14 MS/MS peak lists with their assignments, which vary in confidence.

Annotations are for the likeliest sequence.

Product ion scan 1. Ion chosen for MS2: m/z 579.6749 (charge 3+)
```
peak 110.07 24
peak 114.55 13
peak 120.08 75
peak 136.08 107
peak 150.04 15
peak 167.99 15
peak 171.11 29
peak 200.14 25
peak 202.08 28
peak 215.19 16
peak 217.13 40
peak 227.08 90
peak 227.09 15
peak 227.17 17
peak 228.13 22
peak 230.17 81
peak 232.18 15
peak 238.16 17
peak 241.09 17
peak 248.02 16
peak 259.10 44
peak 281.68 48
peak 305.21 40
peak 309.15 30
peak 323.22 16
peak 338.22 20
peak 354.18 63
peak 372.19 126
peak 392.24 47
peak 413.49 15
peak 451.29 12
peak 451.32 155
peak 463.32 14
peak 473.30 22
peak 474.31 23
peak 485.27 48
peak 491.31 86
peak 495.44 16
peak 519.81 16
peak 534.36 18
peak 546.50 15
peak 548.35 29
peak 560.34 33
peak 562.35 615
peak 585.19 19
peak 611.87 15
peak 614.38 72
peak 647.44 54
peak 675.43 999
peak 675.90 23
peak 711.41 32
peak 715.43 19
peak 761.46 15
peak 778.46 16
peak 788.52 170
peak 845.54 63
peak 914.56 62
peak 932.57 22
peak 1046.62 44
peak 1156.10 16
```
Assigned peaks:
m/z 120.08: F immonium
m/z 136.08: Y immonium
m/z 305.21: cleaved tag
m/z 392.24: b1
m/z 451.32: y1
m/z 463.32: a2
m/z 473.30: b2-H2O
m/z 491.31: b2
m/z 560.34: b3-H2O
m/z 614.38: y2
m/z 715.43: y3
m/z 778.46: b5
Potential peptides:
#1 (tmtpro)-SVSVTPFTYK(tmtpro) - 0.85
Error: +1.3 ppm
Cleavages seen: 6 of 9

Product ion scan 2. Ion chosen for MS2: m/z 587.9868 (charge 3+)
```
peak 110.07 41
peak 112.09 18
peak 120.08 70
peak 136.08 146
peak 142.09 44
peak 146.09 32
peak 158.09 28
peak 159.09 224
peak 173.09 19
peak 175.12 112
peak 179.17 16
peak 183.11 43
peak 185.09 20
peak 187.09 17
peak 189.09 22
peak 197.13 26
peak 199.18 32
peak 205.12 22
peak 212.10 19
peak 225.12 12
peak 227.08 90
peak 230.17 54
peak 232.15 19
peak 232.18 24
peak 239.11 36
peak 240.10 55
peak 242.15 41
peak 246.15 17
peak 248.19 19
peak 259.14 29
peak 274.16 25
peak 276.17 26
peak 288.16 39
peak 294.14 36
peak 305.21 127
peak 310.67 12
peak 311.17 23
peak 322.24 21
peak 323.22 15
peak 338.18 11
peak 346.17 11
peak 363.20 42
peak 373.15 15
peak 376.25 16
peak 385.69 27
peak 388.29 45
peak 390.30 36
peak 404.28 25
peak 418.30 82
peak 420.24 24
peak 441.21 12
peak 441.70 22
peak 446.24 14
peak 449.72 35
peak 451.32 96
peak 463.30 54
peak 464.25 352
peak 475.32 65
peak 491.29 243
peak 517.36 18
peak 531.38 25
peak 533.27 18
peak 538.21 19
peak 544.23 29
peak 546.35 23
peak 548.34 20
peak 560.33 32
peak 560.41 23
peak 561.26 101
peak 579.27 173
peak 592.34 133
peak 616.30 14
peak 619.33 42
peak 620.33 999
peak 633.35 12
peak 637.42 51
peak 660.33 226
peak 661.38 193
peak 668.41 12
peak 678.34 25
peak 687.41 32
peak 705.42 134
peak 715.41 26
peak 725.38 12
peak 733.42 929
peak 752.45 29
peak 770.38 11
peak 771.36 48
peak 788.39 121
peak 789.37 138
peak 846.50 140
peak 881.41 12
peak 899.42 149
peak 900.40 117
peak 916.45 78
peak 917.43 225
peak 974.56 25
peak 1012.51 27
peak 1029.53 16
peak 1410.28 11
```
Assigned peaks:
m/z 112.09: R-NH3 immonium
m/z 158.09: y1-NH3
m/z 159.09: W immonium
m/z 175.12: y1
m/z 189.09: internal TS
m/z 242.15: internal LQ
m/z 259.14: y2-NH3
m/z 276.17: y2
m/z 305.21: cleaved tag
m/z 346.17: y3-NH3
m/z 363.20: y3
m/z 385.69: y7-H2O^2
m/z 446.24: y4-H2O
m/z 449.72: y8-H2O^2
m/z 463.30: a1
m/z 464.25: y4
m/z 491.29: b1
m/z 544.23: y5-NH3
m/z 561.26: y5
m/z 592.34: a2
m/z 620.33: b2
m/z 660.33: y6
m/z 705.42: a3
m/z 715.41: b3-H2O
m/z 733.42: b3
m/z 770.38: y7-H2O
m/z 771.36: y7-NH3
m/z 788.39: y7
m/z 846.50: b4
m/z 899.42: y8-NH3
m/z 916.45: y8
m/z 974.56: b5
m/z 1012.51: y9-NH3
m/z 1029.53: y9
Potential peptides:
#1 (tmtpro)-WELLQQVN(-nh3)TSTR - 0.75

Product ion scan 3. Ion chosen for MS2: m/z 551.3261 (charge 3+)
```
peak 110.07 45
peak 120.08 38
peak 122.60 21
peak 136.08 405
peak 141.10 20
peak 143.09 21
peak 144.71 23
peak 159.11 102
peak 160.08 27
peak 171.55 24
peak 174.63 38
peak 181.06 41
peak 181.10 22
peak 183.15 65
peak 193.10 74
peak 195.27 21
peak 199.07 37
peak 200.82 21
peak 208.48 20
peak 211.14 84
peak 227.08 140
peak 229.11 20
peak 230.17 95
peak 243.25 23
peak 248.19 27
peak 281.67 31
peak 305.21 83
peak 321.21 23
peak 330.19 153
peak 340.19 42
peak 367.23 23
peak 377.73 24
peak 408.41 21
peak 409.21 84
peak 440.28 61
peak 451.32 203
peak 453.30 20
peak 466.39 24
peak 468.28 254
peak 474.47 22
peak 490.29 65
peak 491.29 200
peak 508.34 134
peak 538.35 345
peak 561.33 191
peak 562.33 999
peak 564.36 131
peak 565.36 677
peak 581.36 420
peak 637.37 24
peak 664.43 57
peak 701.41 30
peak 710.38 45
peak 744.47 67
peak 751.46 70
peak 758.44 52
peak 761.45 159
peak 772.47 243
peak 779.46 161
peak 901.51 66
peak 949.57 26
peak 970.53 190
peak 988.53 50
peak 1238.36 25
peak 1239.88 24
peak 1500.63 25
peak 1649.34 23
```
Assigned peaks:
m/z 136.08: Y immonium
m/z 305.21: cleaved tag
m/z 440.28: a1
m/z 451.32: y1
m/z 468.28: b1
m/z 538.35: y2
m/z 581.36: b2
m/z 701.41: y3
m/z 751.46: a4
m/z 758.44: y4
m/z 761.45: b4-H2O
m/z 779.46: b4
m/z 949.57: b6
Potential peptides:
#1 (tmtpro)-YLPTLGYSK(tmtpro) selected as M+2 - 0.90
Cleavages seen: 7 of 8
From protein: Tyrosine--tRNA ligase, cytoplasmic (Yars1, Q4KM49)

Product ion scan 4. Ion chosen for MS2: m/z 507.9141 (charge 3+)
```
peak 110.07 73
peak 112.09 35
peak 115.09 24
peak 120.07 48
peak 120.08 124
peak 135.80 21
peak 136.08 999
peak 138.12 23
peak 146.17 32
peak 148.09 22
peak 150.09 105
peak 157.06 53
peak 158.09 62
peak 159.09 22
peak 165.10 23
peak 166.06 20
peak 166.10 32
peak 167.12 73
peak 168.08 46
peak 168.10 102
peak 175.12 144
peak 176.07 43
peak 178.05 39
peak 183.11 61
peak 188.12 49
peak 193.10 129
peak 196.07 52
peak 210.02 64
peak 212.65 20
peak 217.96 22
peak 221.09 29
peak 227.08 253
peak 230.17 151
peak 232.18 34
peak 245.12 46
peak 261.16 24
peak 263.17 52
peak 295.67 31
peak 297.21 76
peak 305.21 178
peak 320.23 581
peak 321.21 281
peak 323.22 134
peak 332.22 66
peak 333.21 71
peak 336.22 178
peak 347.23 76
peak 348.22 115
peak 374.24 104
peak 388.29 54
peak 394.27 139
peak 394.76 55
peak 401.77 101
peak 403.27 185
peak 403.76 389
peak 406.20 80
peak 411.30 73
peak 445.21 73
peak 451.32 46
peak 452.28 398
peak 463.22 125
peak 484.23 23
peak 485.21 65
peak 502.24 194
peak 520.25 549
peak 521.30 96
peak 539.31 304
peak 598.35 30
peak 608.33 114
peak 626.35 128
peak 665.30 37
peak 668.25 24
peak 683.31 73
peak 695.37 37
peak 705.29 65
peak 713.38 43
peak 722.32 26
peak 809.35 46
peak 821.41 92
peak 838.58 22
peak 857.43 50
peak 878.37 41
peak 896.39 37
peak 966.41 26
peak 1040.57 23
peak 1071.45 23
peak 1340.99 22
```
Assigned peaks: none
Potential peptides: unassigned

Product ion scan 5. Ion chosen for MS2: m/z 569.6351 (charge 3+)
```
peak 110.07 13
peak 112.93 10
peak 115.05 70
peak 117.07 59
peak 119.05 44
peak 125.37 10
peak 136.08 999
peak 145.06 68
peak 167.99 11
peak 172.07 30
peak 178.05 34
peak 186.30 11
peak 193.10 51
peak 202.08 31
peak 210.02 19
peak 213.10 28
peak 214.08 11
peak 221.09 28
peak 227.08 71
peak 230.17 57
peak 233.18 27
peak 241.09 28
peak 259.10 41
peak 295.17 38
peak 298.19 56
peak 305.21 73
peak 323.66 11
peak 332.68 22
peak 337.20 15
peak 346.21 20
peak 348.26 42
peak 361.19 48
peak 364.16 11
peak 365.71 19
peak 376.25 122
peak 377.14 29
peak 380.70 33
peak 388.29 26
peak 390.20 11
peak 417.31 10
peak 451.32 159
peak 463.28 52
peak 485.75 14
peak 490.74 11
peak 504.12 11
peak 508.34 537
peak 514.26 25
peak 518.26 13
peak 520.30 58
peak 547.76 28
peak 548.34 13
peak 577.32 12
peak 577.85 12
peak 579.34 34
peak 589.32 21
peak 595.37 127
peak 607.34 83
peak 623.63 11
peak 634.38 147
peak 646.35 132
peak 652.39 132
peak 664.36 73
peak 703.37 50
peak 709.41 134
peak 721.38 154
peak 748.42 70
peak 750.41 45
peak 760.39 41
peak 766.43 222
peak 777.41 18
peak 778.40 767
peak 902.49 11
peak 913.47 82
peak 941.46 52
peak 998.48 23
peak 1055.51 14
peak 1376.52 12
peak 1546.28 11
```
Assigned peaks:
m/z 115.05: internal GG
m/z 117.07: internal SG-CO
m/z 136.08: Y immonium
m/z 145.06: internal SG
m/z 172.07: internal GGG
m/z 193.10: internal GY-CO
m/z 202.08: internal GSG
m/z 221.09: internal GY
m/z 259.10: internal GSGG
m/z 298.19: y3^2
m/z 305.21: cleaved tag
m/z 346.21: y5-H2O^2
m/z 348.26: a1
m/z 376.25: b1
m/z 451.32: y1
m/z 463.28: b2
m/z 508.34: y2
m/z 520.30: b3
m/z 579.34: a4
m/z 589.32: b4-H2O
m/z 595.37: y3
m/z 607.34: b4
m/z 634.38: y4-H2O
m/z 646.35: b5-H2O
m/z 652.39: y4
m/z 664.36: b5
m/z 703.37: b6-H2O
m/z 709.41: y5
m/z 721.38: b6
m/z 748.42: y6-H2O
m/z 750.41: a7
m/z 760.39: b7-H2O
m/z 766.43: y6
m/z 778.40: b7
m/z 913.47: a8
m/z 941.46: b8
m/z 998.48: b9
m/z 1055.51: b10
Potential peptides:
#1 (tmtpro)-ASGSGGGYGGGSGK(tmtpro) - 0.99
Error: -2.7 ppm
Cleavages seen: 13 of 13
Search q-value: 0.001
From protein: Keratin, type I cytoskeletal 9 (KRT9, P35527)

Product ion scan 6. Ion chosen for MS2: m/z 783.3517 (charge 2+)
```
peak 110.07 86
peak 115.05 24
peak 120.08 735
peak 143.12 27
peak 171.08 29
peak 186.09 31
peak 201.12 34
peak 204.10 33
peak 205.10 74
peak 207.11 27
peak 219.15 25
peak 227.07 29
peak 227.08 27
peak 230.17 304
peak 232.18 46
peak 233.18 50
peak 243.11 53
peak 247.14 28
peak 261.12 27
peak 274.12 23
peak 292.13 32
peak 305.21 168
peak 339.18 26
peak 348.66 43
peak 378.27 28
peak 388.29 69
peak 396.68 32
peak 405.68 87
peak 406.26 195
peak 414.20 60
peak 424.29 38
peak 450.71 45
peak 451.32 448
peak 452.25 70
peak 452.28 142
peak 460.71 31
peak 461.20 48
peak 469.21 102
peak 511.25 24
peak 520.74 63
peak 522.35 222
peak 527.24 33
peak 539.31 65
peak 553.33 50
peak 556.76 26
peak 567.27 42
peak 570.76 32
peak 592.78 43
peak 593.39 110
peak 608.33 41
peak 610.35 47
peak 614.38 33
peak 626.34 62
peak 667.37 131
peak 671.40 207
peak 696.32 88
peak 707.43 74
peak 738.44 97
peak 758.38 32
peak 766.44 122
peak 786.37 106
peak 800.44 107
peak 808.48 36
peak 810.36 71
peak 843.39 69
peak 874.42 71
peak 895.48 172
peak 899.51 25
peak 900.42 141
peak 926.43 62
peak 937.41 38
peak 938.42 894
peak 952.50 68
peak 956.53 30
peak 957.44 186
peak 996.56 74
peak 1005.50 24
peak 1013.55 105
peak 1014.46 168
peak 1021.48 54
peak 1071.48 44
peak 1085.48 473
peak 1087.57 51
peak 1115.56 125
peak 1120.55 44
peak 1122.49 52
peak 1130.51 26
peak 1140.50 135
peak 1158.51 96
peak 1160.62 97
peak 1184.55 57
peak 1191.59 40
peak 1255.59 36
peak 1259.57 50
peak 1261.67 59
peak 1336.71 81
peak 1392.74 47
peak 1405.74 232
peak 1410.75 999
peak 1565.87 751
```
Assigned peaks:
m/z 115.05: y2-H2O
m/z 120.08: F immonium
m/z 186.09: y3-H2O
m/z 204.10: y3
m/z 243.11: y4-H2O
m/z 261.12: y4
m/z 305.21: cleaved tag
m/z 424.29: a1
m/z 452.28: b1
m/z 539.31: b2
m/z 608.33: b3-H2O
m/z 626.34: b3
m/z 758.38: a4
m/z 786.37: b4
m/z 843.39: b5
m/z 900.42: b6
m/z 957.44: b7
m/z 1014.46: b8
m/z 1071.48: b9
m/z 1130.51: a10
m/z 1140.50: b10-H2O
m/z 1158.51: b10
Potential peptides:
#1 (tmtpro)-FSSC(cam)GGGGGSFGAGG - 0.99
Error: -0.8 ppm
Cleavages seen: 12 of 14
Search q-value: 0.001
From protein: Keratin, type II cytoskeletal 1 (KRT1, P04264)

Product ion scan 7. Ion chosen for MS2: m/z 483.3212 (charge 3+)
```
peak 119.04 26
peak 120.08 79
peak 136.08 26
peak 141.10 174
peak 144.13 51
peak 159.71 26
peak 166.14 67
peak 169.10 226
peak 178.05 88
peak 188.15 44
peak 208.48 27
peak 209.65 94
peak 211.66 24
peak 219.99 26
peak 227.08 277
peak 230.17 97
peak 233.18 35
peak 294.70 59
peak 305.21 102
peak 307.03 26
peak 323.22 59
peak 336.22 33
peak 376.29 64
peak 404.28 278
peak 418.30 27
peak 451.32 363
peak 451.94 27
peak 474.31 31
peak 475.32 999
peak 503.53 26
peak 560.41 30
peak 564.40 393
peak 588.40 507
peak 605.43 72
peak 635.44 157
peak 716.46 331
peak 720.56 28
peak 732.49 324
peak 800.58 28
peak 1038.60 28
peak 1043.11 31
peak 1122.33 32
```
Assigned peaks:
m/z 141.10: internal PA-CO
m/z 169.10: internal PA
m/z 305.21: cleaved tag
m/z 376.29: a1
m/z 404.28: b1
m/z 451.32: y1
m/z 475.32: b2
m/z 560.41: a3
m/z 564.40: y2
m/z 588.40: b3
m/z 635.44: y3
m/z 716.46: b4
m/z 732.49: y4
Potential peptides:
#1 (tmtpro)-VALQPALK(tmtpro) - 0.99
Error: -0.1 ppm
Cleavages seen: 7 of 7
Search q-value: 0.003
From protein: Superoxide dismutase [Mn], mitochondrial (Sod2, P07895)

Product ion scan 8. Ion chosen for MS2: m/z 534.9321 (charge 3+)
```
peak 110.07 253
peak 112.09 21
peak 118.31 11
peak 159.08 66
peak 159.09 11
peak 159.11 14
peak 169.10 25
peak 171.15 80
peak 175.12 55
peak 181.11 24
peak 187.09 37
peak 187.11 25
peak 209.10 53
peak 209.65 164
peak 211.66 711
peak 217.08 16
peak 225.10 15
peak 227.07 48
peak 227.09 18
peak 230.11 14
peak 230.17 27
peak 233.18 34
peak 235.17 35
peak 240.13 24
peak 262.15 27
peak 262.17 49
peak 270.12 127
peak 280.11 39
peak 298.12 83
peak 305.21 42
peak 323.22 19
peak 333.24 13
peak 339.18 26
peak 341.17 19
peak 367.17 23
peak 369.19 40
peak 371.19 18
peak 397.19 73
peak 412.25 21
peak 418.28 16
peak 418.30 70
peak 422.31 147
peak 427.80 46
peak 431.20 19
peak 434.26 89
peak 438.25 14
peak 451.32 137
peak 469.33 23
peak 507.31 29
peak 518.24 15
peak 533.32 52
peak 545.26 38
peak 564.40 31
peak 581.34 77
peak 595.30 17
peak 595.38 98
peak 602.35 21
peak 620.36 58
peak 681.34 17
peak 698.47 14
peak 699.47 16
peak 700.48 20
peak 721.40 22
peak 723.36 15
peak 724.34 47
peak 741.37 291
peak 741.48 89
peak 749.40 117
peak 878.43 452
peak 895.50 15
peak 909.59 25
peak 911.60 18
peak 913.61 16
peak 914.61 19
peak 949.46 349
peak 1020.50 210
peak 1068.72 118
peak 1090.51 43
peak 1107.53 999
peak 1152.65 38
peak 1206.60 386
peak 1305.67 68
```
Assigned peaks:
m/z 112.09: R-NH3 immonium
m/z 175.12: y1
m/z 305.21: cleaved tag
m/z 418.30: b1
m/z 533.32: b2
m/z 602.35: b3-H2O
m/z 620.36: b3
m/z 721.40: a4
m/z 749.40: b4
Potential peptides:
#1 (tmtpro)-LDSEEEFGSER selected as M+1 - 0.40

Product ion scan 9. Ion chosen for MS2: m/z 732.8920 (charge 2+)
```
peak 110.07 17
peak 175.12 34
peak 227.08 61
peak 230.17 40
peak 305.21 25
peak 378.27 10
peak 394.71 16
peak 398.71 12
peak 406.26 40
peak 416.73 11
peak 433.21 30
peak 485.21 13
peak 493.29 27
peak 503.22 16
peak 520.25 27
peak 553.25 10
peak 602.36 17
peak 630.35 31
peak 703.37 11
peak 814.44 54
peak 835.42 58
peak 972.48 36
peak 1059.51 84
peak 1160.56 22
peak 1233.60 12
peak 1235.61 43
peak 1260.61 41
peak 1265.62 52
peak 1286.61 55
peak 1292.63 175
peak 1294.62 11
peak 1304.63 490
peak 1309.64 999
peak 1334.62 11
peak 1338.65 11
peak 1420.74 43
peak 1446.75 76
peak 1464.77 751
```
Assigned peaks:
m/z 110.07: H immonium
m/z 175.12: y1
m/z 305.21: cleaved tag
m/z 378.27: a1
m/z 406.26: b1
m/z 433.21: y5
m/z 493.29: b2
m/z 503.22: y6-NH3
m/z 520.25: y6
m/z 602.36: a3
m/z 630.35: b3
m/z 814.44: b5-H2O
m/z 835.42: y9
m/z 972.48: y10
m/z 1059.51: y11
m/z 1464.77: precursor
Potential peptides:
#1 (tmtpro)-TSHTTISGGGSR - 0.90
Error: +2.8 ppm
Cleavages seen: 6 of 11
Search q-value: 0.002
From protein: Keratin, type II cytoskeletal 1 (KRT1, P04264)

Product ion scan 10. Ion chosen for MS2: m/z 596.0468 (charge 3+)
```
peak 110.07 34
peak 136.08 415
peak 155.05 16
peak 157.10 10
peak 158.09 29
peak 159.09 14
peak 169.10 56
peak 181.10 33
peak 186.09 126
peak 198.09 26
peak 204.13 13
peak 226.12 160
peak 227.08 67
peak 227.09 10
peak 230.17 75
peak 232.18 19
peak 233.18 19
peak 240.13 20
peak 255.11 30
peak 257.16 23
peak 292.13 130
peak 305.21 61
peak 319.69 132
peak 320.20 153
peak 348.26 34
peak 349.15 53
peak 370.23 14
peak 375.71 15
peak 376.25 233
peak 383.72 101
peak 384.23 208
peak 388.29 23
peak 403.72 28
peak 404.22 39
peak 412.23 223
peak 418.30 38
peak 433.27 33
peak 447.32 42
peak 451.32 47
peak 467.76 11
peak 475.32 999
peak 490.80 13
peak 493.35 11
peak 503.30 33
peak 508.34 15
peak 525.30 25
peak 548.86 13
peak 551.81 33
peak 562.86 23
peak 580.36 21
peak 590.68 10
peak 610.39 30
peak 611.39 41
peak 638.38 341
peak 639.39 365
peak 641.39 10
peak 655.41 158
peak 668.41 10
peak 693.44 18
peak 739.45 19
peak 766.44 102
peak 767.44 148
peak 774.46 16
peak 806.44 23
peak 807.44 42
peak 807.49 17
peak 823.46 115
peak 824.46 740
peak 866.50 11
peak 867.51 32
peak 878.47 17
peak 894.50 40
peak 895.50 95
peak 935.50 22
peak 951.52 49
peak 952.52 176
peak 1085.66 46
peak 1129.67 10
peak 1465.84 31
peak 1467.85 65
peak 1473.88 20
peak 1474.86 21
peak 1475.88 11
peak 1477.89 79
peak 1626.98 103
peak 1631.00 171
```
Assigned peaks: none
Potential peptides: no reliable match

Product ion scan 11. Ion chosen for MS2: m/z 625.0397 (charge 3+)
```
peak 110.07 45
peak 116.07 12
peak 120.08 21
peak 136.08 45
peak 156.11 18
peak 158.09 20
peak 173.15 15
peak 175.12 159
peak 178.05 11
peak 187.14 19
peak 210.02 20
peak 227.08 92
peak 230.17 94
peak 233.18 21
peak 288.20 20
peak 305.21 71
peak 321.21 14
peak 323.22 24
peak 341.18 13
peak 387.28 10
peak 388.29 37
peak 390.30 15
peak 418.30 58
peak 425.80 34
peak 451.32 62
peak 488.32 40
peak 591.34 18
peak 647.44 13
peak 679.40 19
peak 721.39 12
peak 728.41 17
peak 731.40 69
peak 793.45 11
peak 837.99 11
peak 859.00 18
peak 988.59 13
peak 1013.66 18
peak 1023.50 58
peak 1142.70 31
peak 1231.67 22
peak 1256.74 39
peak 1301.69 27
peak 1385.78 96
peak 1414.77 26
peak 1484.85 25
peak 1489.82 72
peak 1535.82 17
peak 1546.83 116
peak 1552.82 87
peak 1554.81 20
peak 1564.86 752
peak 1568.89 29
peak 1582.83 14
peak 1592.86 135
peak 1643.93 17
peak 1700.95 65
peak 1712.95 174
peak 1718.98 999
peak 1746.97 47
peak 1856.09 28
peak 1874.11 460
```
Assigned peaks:
m/z 136.08: Y immonium
m/z 158.09: y1-NH3
m/z 175.12: y1
m/z 288.20: y2
m/z 305.21: cleaved tag
m/z 390.30: a1
m/z 418.30: b1
m/z 425.80: b2^2
m/z 488.32: y4
m/z 728.41: y9^2
m/z 731.40: y6
m/z 793.45: b8^2
m/z 1013.66: b3
m/z 1023.50: y8
m/z 1142.70: b4
m/z 1256.74: b5
m/z 1385.78: b6
m/z 1484.85: b7
Potential peptides:
#1 (tmtpro)-LK(tmtpro)YENEVTLR - 0.75

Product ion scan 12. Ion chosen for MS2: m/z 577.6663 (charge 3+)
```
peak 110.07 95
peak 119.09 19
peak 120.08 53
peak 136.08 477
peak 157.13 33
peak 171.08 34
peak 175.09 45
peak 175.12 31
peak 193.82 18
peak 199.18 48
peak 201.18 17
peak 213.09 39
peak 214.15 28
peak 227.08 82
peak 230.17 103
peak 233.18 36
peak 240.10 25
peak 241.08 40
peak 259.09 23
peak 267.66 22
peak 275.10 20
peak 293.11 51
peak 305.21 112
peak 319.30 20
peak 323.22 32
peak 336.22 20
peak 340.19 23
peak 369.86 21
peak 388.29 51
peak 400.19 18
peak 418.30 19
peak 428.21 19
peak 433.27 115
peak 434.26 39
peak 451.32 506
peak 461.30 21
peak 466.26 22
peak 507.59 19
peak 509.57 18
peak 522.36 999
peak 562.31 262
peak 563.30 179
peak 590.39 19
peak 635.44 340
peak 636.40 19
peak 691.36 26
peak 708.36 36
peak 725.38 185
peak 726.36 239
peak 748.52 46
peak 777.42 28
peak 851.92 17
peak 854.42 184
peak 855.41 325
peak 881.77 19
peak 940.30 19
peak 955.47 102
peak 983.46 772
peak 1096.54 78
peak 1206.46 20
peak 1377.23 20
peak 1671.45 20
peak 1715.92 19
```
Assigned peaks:
m/z 136.08: Y immonium
m/z 275.10: internal EY-H2O
m/z 293.11: internal EY
m/z 305.21: cleaved tag
m/z 434.26: b1
m/z 451.32: y1
m/z 522.36: y2
m/z 563.30: b2
m/z 635.44: y3
m/z 708.36: b3-H2O
m/z 726.36: b3
m/z 748.52: y4
m/z 855.41: b4
m/z 955.47: a5
m/z 983.46: b5
m/z 1096.54: b6
Potential peptides:
#1 (tmtpro)-Q(deam)EYEQLIAK(tmtpro) - 0.65
#2 (tmtpro)-QEYEQ(deam)LIAK(tmtpro) - 0.25
The site of the modification is ambiguous.
From protein: Keratin, type I cytoskeletal 9 (KRT9, P35527)

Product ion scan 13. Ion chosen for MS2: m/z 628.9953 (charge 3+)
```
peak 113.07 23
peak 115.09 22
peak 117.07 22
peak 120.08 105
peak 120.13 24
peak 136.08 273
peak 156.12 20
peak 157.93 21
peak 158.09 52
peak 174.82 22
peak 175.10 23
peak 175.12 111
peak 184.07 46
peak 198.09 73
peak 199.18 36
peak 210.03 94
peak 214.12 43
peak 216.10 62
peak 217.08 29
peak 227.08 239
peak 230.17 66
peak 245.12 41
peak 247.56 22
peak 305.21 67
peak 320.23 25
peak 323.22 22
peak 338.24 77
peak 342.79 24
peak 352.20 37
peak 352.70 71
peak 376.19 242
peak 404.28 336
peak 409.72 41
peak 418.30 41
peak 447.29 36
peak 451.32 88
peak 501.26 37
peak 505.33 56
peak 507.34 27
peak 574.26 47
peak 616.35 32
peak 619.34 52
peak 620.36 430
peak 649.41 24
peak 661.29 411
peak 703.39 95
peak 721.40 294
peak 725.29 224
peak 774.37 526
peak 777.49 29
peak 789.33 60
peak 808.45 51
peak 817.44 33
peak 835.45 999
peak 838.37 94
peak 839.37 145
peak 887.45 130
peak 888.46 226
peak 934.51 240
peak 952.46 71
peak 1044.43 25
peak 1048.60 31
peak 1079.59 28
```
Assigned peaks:
m/z 158.09: y1-NH3
m/z 175.12: y1
m/z 198.09: internal TN-H2O
m/z 214.12: internal NV
m/z 216.10: internal TN
m/z 217.08: internal TD
m/z 245.12: y2-NH3
m/z 305.21: cleaved tag
m/z 376.19: y3
m/z 404.28: b1
m/z 505.33: b2
m/z 574.26: y5-CH4SO
m/z 620.36: b3
m/z 661.29: y6-CH4SO
m/z 703.39: b4-H2O
m/z 721.40: b4
m/z 725.29: y6
m/z 774.37: y7-CH4SO
m/z 817.44: b5-H2O
m/z 835.45: b5
m/z 838.37: y7
m/z 887.45: y8-CH4SO
m/z 934.51: b6
Potential peptides:
#1 (tmtpro)-VTDTNVILSM(ox)DNSR - 0.99
Error: +3.0 ppm
Cleavages seen: 10 of 13
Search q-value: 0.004
From protein: Keratin, type II cytoskeletal 2 epidermal (KRT2, P35908)

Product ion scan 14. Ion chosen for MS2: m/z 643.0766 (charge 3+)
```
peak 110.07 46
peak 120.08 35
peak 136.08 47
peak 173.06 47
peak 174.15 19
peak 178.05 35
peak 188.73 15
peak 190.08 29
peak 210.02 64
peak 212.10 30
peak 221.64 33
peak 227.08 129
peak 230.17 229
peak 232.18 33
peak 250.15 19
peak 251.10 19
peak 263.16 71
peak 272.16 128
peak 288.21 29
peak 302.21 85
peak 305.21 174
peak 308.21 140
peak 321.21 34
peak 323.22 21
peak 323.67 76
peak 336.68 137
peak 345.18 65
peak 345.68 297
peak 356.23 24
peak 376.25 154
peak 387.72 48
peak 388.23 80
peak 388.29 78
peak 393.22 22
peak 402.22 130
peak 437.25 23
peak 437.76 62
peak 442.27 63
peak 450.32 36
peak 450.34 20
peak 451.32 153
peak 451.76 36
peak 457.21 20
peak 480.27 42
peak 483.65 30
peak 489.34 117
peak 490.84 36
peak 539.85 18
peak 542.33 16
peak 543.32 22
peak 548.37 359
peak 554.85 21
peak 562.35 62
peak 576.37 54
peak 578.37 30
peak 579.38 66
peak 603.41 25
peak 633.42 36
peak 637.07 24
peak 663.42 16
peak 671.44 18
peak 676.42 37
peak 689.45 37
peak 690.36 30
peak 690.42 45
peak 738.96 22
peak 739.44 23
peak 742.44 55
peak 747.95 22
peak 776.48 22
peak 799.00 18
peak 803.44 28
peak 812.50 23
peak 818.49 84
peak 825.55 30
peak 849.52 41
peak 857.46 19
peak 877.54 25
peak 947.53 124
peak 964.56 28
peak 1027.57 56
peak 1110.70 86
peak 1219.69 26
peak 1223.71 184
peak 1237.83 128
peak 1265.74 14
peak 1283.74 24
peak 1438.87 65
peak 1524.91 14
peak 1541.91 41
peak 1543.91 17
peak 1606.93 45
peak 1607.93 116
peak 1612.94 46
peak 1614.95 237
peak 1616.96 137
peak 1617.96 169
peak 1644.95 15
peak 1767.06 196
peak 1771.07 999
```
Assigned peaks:
m/z 302.21: b3^2
m/z 305.21: cleaved tag
m/z 442.27: y7^3
m/z 451.32: y1
m/z 490.84: y3^2
m/z 548.37: y2
m/z 603.41: b3
m/z 637.07: precursor-H2O^3
m/z 690.42: b8^2
m/z 738.96: b9^2
m/z 739.44: y9-NH3^2
m/z 747.95: y9^2
Potential peptides:
#1 K(tmtpro)VASGEAK(tmtpro)PK(tmtpro) - 0.45
#2 (tmtpro)-KVASGEAK(tmtpro)PK(tmtpro) - 0.10
The site of the modification is ambiguous.

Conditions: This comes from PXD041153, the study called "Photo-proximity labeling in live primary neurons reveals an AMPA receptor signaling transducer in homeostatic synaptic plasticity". Taxonomy: Rattus norvegicus. Digestion: trypsin. Instrument of acquisition: Orbitrap Exploris 480. Multiply charged fragments may be listed at their singly charged m/z, since the data were charge-deconvoluted.